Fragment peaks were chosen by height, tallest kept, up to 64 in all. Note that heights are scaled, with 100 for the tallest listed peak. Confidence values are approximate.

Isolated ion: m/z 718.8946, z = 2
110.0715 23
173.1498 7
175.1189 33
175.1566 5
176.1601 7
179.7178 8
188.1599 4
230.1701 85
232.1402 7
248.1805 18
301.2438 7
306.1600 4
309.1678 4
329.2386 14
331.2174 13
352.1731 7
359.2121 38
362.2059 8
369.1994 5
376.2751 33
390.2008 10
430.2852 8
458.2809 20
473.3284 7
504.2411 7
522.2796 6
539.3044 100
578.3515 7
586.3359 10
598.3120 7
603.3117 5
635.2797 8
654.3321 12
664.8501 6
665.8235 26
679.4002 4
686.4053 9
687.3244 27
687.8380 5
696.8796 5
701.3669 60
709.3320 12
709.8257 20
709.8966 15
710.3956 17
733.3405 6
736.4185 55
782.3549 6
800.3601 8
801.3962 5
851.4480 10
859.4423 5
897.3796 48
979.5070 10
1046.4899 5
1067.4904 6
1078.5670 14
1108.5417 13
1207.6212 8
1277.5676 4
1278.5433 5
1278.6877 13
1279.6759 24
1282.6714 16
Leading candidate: [TMT6plex]-EVQDGTW[Oxidation]K[TMT6plex]
P(correct): 90%
Competing matches: none
Modified residues: a TMT 6/10/11-plex tag on the N-terminus, oxidation on W7 and a TMT 6/10/11-plex tag on K8; Molecular formula: C58[13C]8H103N13[15N]2O20; Calculated mass: 1435.7713 Da; Mass error: +2.3 ppm; Protein match: BMP family ABC transporter substrate-binding protein (DQK91_01575, A0A6P1ZQ49); Taxon: Oceanidesulfovibrio marinus; Neutral mass: 1435.775 Da
Annotated peaks: 376.2751 -> y1, 578.3515 -> y2, 679.4002 -> y3, 736.4185 -> y4, 851.4480 -> y5, 979.5070 -> y6, 1078.5670 -> y7, 359.2121 -> b1, 458.2809 -> b2, 586.3359 -> b3, 701.3669 -> b4, 859.4423 -> b6, 331.2174 -> a1, 430.2852 -> a2, 709.8966 -> p-18^2, 230.1701 -> tag ion, 710.3956 -> p-18^2 isotope

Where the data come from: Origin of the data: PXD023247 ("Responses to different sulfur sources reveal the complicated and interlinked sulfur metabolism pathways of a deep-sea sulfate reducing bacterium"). The sample was sourced from Oceanidesulfovibrio marinus. Sample conditions: run type: fraction series; strain: CS1; material: cells. Proteins were digested with trypsin. Acquisition: HCD on Q Exactive Plus.